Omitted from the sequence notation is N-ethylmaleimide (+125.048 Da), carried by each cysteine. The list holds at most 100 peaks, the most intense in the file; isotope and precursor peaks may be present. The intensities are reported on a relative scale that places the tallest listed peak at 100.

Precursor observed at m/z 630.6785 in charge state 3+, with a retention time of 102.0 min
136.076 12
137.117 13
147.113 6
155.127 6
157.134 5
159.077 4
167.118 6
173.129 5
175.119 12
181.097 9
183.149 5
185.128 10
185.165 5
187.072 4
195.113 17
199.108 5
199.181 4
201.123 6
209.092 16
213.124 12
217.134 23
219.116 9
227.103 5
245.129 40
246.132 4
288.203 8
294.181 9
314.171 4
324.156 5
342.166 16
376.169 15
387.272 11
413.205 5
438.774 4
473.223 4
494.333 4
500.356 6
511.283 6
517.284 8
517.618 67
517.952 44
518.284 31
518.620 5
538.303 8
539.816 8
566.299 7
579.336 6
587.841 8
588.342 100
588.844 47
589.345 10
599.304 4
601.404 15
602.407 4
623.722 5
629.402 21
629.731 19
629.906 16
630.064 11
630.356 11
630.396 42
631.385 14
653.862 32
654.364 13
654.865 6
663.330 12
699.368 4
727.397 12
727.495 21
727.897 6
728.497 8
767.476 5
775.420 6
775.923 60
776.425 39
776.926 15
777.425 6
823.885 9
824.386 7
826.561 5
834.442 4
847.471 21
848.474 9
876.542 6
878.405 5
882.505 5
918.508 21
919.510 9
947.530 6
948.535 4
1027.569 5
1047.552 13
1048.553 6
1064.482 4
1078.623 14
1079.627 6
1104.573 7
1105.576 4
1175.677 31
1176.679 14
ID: EPIPFMPPVDK[Label:13C(6)15N(2)]LPHEK[Label:13C(6)15N(2)], probability 0.99
Formula: C76[13C]12H136N16[15N]4O23S
Calculated mass: 1889.0092 Da
Cleavages seen: 9 of 15
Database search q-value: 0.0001
Protein match: U1 small nuclear ribonucleoprotein 70 kDa (snRNP-U1-70K, P17133)
Location: 17-32
Organism: Drosophila melanogaster
Residues whose order the peaks leave open: E1-P2, P8-V9, K11-E15
Identified fragments: 137.117 y1-H2O, 155.127 y1, 199.108 a2, 209.092 b2-H2O, 227.103 b2, 294.181 int(PPV), 376.169 int(PFM), 473.223 int(PFMP), 517.618 y13^3, 517.952 y13^3 iso1, 518.284 y13^3 iso2, 518.620 y13^3 iso3, 539.816 y9^2, 566.299 b5-H2O, 579.336 y10-H2O^2, 588.342 y10^2, 588.844 y10^2 iso1, 589.345 y10^2 iso2, 653.862 y11^2, 654.364 y11^2 iso1, 654.865 y11^2 iso2, 727.397 y12^2, 727.897 y12^2 iso1, 767.476 y6, 775.923 y13^2, 776.425 y13^2 iso1, 776.926 y13^2 iso2, 777.425 y13^2 iso3, 882.505 y7, 1078.623 y9, 1079.627 y9 iso1, 1175.677 y10, 1176.679 y10 iso1

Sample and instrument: Organism(s): Drosophila melanogaster. Experimental condition: strain: S2R+; material: cells; silac mix: Hakai knockdown (heavy) vs lacZ control knockdown (light), forward. Digestion enzyme: trypsin. Instrument and fragmentation method: Q Exactive Plus, HCD.